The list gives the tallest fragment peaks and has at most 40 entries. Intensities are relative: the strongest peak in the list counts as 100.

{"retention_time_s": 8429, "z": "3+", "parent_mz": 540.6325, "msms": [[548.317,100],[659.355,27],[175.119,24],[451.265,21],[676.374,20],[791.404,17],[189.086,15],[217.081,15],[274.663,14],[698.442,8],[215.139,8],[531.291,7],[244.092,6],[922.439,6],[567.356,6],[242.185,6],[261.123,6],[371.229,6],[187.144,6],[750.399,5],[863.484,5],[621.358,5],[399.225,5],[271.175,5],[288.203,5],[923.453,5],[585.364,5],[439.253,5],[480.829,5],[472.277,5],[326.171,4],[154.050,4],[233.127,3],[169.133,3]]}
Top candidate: LKELTLMDQPYIR (prob. 99%)
PTMs: none | Chemical formula: C73H122N18O21S | Precursor mass error: +0.3 ppm | Cleavages seen: 10 of 12 | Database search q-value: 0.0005 | Measured neutral mass: 1618.876 Da | Order not shown by the fragments: L1-K2, L4-T5
Peak annotations:
- 548.317: y4
- 659.355: y5-NH3
- 175.119: y1
- 451.265: y3
- 676.374: y5
- 791.404: y6
- 274.663: y4 2+
- 698.442: b6
- 215.139: internal-LT
- 531.291: y4-NH3
- 244.092: internal-DQ
- 922.439: y7
- 242.185: b2
- 261.123: internal-PY
- 371.229: b3
- 187.144: internal-LT-CO
- 271.175: y2-NH3
- 288.203: y2
- 585.364: b5
- 472.277: internal-KELT
- 233.127: internal-PY-CO

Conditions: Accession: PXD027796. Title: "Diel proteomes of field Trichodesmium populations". The sample: organism: Trichodesmium; material: colonies of mixed morphology; setting: open ocean surface, subtropical Atlantic; extract: SDS protein extract, tryptic digest. Enzyme used for proteolysis: trypsin. Mass spectrometer: Q Exactive HF.